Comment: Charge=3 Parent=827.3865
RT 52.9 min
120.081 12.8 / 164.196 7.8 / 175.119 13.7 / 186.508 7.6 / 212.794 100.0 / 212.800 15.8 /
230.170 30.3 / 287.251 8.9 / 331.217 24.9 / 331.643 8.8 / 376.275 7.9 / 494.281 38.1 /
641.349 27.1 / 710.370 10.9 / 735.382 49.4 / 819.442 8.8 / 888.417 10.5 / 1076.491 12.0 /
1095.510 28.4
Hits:
1. [+229.1629]-TYFSC[+57.0215]TSAHTSTGDGTAMVTR | 90%
Formula: C100[13C]4H163N28[15N]O37S2; Monoisotopic mass: 2479.1311 Da; Precursor mass error: +2.7 ppm; Intensity explained: 61%; Cleavages seen: 8 of 20; Precursor neutral mass: 2479.138 Da; Residues the ladder does not order: S4-C5, T6-S7, A8-T10, S11-D14, G15-T20
Peaks accounted for:
120.081: F immonium
175.119: y1+
230.170: tag ion
331.217: b1+
494.281: b2+
641.349: b3+
710.370: b4-H2O+
735.382: y7+
888.417: b5+
1076.491: b7+
1095.510: y11+

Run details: The sample material stems from Mus musculus. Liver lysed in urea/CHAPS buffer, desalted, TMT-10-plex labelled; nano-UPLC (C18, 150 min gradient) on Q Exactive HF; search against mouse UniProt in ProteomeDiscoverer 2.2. Recorded for this sample: material: liver. Proteolysis was carried out with trypsin. The data come from Q Exactive HF.